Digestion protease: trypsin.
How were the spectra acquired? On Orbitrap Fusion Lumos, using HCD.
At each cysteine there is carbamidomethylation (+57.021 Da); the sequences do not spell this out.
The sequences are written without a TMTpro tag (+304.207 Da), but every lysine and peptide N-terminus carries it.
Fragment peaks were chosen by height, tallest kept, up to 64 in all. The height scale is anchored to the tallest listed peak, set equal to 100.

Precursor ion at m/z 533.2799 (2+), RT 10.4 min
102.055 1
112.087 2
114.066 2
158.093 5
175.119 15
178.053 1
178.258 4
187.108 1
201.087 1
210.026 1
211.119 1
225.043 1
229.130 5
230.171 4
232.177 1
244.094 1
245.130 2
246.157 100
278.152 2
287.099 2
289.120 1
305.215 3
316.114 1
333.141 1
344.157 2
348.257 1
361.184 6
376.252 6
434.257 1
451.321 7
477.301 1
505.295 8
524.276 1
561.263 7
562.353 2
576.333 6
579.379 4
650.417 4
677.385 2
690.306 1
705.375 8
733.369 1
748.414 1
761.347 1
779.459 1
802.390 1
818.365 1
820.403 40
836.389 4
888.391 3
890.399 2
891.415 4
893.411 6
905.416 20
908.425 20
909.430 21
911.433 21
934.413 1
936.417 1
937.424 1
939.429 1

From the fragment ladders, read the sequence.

The precursor at m/z 533.2799 with charge 2+ has a neutral mass of 1064.545 Da.

y-ion series, C-terminus onward, starting at 19.018 (water plus a proton):
y1 175.119: +156.101 = R
y2 246.157: +71.038 = A
y3 361.184: +115.027 = D
y5 561.263: +200.079 = a gap that fits A + E (order open)
y6 690.306: +129.043 = E
Interval from the last y ion to the full peptide (MH+): 375.25 = A with the terminal +304.21

Take a proton (1.007) as the start and read the b series from the N-terminus:
b1 376.252: +375.245 = A with the terminal +304.21
b2 505.295: +129.043 = E
b3 576.333: +71.038 = A
b4 705.375: +129.042 = E
b5 820.403: +115.028 = D
From: last b ion; to: whole peptide (MH+ - H2O); difference: 227.14 = a gap that fits A + R, or L/I + N, or Q + V (order open)

The matching peptide is AEAEDAR; 1064.542 Da is its calculated mass.

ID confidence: high
Matched peaks: 102.055 (E immonium), 112.087 (R-NH3 immonium), 158.093 (y1-NH3), 175.119 (y1), 201.087 (internal EA), 229.130 (y2-NH3), 246.157 (y2), 305.215 (intact tag), 316.114 (internal AED), 344.157 (y3-NH3), 348.257 (a1), 361.184 (y3), 376.252 (b1), 477.301 (a2), 505.295 (b2), 524.276 (parent-H2O(2+)), 561.263 (y5), 576.333 (b3), 677.385 (a4), 690.306 (y6), 705.375 (b4), 802.390 (b5-H2O), 820.403 (b5)